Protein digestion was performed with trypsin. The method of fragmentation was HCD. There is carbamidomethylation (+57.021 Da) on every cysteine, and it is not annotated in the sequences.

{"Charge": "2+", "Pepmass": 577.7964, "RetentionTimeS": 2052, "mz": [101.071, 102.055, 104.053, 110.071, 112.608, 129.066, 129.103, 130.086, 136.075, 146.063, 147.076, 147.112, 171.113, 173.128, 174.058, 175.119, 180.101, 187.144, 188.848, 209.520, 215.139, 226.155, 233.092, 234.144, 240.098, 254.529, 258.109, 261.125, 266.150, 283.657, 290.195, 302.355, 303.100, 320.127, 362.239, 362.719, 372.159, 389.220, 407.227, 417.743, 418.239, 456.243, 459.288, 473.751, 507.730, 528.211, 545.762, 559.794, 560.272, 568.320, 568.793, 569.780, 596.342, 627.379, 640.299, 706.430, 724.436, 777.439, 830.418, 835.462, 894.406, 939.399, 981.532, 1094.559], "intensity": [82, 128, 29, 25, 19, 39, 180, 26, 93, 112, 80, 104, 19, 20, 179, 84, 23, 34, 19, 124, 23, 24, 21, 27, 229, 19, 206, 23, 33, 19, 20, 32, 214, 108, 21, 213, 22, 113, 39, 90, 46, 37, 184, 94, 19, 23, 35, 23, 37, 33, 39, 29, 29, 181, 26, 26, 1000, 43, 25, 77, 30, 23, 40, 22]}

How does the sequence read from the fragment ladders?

At charge 2+, a precursor m/z of 577.7964 gives a neutral mass of 1153.578 Da.

Series: y; read from: C-terminus; start: water plus a proton (19.018):
y1 147.112: +128.094 = K
y2 234.144: +87.032 = S
y3 362.239: +128.095 = K
y4 459.288: +97.049 = P
y6 627.379: +168.091 = a gap (could be A + P, in either order)
y7 724.436: +97.057 = P
y9 981.532: +257.096 = a gap (could be C(+57.02) + P, or E + Q, in either order)
Beyond the last y ion, up to the whole peptide (MH+): 173.05 = M with the terminal +42.01

The b ladder begins at 1.007 (a proton) and is read from the N-terminus:
b1 174.058: +173.051 = M with the terminal +42.01
b2 303.100: +129.042 = E
b4 528.211: +225.111 = a gap (could be P + Q, in either order)

The complement of y 724.436 lies 128.06 from b 303.100: Q

These steps get as far as [Acetyl]-MEQP(168.091 Da)PKSK, leaving the gaps open.

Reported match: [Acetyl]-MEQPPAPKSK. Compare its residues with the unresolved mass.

Gap 168.091 -> PA (168.090)
Peptide mass: 1153.580 Da (calculated).

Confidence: 99%
Fragment assignments: 147.112: y(1); 234.144: y(2); 362.239: y(3); 459.288: y(4); 627.379: y(6); 724.436: y(7); 362.719: y(7)²⁺; 981.532: y(9); 174.058: b(1); 303.100: b(2); 528.211: b(4); 129.103: y(1)-H2O; 130.086: y(1)-NH3; 706.430: y(7)-H2O; 835.462: y(8)-NH3; 417.743: y(8)-H2O²⁺; 418.239: y(8)-NH3²⁺; 146.063: a(1); 568.793: prec-H2O²⁺; 226.155: int. PK; 240.098: int. EQ-H2O; 258.109: int. EQ; 266.150: int. PPA; 101.071: Q immonium; 102.055: E immonium; 104.053: M immonium